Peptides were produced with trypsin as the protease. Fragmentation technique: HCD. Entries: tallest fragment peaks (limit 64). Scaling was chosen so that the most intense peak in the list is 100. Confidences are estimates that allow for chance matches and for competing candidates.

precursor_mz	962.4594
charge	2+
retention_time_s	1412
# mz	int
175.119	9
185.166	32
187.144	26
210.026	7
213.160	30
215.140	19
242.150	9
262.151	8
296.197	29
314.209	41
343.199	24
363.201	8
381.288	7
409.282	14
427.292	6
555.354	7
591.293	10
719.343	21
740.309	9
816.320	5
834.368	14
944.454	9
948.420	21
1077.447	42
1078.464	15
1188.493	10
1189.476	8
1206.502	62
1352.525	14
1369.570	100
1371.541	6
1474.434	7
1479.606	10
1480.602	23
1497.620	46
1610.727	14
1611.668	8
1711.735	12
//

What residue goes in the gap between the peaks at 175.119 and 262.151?
A difference of 87.032 is observed; it matches serine (S), residue mass 87.032.

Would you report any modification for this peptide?
Nope.

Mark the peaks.
175.119 [y1] | 262.151 [y2] | 363.201 [y3] | 591.293 [y5] | 719.343 [y6] | 834.368 [y7] | 948.420 [y8] | 1077.447 [y9] | 1206.502 [y10] | 1369.570 [y11] | 1497.620 [y12] | 1610.727 [y13] | 1711.735 [y14] | 213.160 [b2] | 314.209 [b3] | 427.292 [b4] | 555.354 [b5] | 1188.493 [y10-H2O] | 1189.476 [y10-NH3] | 1352.525 [y11-NH3] | 1479.606 [y12-H2O] | 1480.602 [y12-NH3] | 740.309 [y12-H2O++] | 296.197 [b3-H2O] | 409.282 [b4-H2O] | 185.166 [a2] | 187.144 [internal-TL-CO] | 215.140 [internal-TL] | 242.150 [internal-LQ] | 343.199 [internal-TLQ]

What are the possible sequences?
LVTLQYEENDQNNTSR
How sure: high, 99%